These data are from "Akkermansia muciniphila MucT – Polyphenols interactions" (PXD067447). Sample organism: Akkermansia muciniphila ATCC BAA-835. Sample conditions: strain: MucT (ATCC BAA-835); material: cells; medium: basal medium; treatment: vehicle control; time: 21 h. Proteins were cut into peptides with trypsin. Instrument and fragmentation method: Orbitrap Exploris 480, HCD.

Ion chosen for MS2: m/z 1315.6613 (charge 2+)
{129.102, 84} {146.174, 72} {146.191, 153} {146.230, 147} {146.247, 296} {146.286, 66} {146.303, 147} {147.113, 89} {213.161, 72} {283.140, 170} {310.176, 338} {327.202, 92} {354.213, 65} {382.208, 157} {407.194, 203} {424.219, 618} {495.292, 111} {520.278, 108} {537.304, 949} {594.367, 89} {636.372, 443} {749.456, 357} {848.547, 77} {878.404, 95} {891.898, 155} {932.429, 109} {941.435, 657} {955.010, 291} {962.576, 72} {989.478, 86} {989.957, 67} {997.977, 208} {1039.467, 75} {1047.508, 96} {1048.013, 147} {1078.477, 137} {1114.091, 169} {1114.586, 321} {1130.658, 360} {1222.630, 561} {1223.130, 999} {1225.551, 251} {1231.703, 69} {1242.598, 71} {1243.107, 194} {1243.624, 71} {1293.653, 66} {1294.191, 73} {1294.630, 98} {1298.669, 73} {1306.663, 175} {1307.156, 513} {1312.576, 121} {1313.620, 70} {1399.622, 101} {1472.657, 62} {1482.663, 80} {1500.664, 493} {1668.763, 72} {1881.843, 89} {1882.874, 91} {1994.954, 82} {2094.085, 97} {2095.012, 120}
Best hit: ADGVTYDREAFSSTPANVLVLNYK (99%)
Molecular formula: C117H180N30O39
Precursor error: +2.1 ppm
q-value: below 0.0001
From protein: Glycosyl hydrolase (Amuc_1120, B2UR61)
Measured neutral mass: 2629.308 Da
Annotation:
{129.102, 84} [y_1-H2O] {146.174, 72} [none] {146.191, 153} [none] {146.230, 147} [none] {146.247, 296} [none] {146.286, 66} [none] {146.303, 147} [none] {147.113, 89} [y_1] {213.161, 72} [int(VL)] {283.140, 170} [int(PAN)] {310.176, 338} [y_2] {327.202, 92} [int(NVL)] {354.213, 65} [none] {382.208, 157} [int(PANV)] {407.194, 203} [y_3-NH3] {424.219, 618} [y_3] {495.292, 111} [int(PANVL)] {520.278, 108} [y_4-NH3] {537.304, 949} [y_4] {594.367, 89} [none] {636.372, 443} [y_5] {749.456, 357} [y_6] {848.547, 77} [none] {878.404, 95} [b_8] {891.898, 155} [b_17++] {932.429, 109} [b_18-H2O++] {941.435, 657} [b_18++] {955.010, 291} [y_17++] {962.576, 72} [y_8] {989.478, 86} [b_19-NH3++] {989.957, 67} [none] {997.977, 208} [b_19++] {1039.467, 75} [none] {1047.508, 96} [b_20++] {1048.013, 147} [b_20++ isotope] {1078.477, 137} [b_10] {1114.091, 169} [none] {1114.586, 321} [none] {1130.658, 360} [y_10] {1222.630, 561} [y_22++] {1223.130, 999} [y_22++ isotope] {1225.551, 251} [b_11] {1231.703, 69} [y_11] {1242.598, 71} [b_23++] {1243.107, 194} [b_23++ isotope] {1243.624, 71} [none] {1293.653, 66} [none] {1294.191, 73} [none] {1294.630, 98} [none] {1298.669, 73} [none] {1306.663, 175} [prec-H2O++] {1307.156, 513} [prec-NH3++] {1312.576, 121} [b_12] {1313.620, 70} [none] {1399.622, 101} [b_13] {1472.657, 62} [a_14] {1482.663, 80} [b_14-H2O] {1500.664, 493} [b_14] {1668.763, 72} [b_16] {1881.843, 89} [b_18] {1882.874, 91} [none] {1994.954, 82} [b_19] {2094.085, 97} [none] {2095.012, 120} [none]